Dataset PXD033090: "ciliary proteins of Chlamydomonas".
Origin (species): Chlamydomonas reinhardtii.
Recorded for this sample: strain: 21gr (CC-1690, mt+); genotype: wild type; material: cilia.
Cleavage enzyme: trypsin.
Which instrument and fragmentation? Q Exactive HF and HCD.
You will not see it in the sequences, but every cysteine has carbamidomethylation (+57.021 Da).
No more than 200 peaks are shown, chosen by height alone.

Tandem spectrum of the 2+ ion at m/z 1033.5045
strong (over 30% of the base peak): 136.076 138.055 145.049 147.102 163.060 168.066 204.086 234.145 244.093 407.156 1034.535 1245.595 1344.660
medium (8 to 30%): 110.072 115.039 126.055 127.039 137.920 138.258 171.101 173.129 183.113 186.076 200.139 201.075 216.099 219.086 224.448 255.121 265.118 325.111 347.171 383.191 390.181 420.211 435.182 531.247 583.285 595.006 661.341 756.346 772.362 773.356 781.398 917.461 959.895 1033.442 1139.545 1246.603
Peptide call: NEYTTLVAEQQQLQADSK
Est. probability: 0.90
Mods: none
Chemical formula: C87H140N24O34
Explained intensity: 30%
Bond coverage: 8 of 17
Protein match: Intraflagellar transport protein 74 (IFT74, Q6RCE1)
Species: Chlamydomonas reinhardtii
Peak identities: 234.145 y_2, 420.211 y_4, 661.341 y_6, 917.461 y_8, 1245.595 y_11, 1344.660 y_12, 244.093 b_2, 407.156 b_3, 531.247 y_5-17, 216.099 a_2, 136.076 Imm-Y, 1246.603 y_11 M+1